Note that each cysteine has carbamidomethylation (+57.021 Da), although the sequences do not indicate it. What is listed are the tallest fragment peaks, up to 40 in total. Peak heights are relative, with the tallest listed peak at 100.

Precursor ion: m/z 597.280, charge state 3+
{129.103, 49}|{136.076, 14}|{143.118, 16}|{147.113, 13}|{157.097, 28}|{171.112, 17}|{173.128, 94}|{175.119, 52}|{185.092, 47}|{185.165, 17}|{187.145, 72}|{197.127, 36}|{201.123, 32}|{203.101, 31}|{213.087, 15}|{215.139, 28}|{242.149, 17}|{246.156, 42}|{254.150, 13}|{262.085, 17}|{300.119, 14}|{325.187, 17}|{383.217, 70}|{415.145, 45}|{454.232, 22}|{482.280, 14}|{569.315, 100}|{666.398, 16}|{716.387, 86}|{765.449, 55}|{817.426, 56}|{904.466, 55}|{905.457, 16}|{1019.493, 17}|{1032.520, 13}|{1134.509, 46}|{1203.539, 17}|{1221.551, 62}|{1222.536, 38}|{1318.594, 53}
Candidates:
  AGLTEPSDDSTFSVHAR (confidence 99%)
Mods: none
Elemental formula: C75H116N22O29
Theoretical neutral mass: 1788.8279 Da
Share of listed intensity explained: 70%
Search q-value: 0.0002
Measured neutral mass: 1788.818 Da
Annotated peaks:
{129.103, 49} = ?|{136.076, 14} = ?|{143.118, 16} = internal GL-CO|{147.113, 13} = ?|{157.097, 28} = internal PS-CO|{171.112, 17} = internal GL|{173.128, 94} = ?|{175.119, 52} = y1|{185.092, 47} = internal PS|{185.165, 17} = ?|{187.145, 72} = internal LT-CO|{197.127, 36} = internal LT-H2O|{201.123, 32} = ?|{203.101, 31} = ?|{213.087, 15} = ?|{215.139, 28} = internal LT|{242.149, 17} = b3|{246.156, 42} = y2|{254.150, 13} = ?|{262.085, 17} = ?|{300.119, 14} = internal PSD|{325.187, 17} = b4-H2O|{383.217, 70} = y3|{415.145, 45} = internal PSDD|{454.232, 22} = b5-H2O|{482.280, 14} = y4|{569.315, 100} = y5|{666.398, 16} = ?|{716.387, 86} = y6|{765.449, 55} = ?|{817.426, 56} = y7|{904.466, 55} = y8|{905.457, 16} = ?|{1019.493, 17} = y9|{1032.520, 13} = ?|{1134.509, 46} = y10|{1203.539, 17} = b12-H2O|{1221.551, 62} = b12|{1222.536, 38} = ?|{1318.594, 53} = y12

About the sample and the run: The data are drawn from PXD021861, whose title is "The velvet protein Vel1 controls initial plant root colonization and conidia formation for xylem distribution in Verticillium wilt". The material is from Verticillium dahliae JR2. The sample: strain: JR2; material: mycelium; medium: potato dextrose medium; time: 72 h growth; extract: GFP-Trap affinity pull-down. Enzyme used for proteolysis: trypsin. Which instrument? Q Exactive HF. Fragment peaks have been charge-reduced to 1+ wherever their charge could be determined.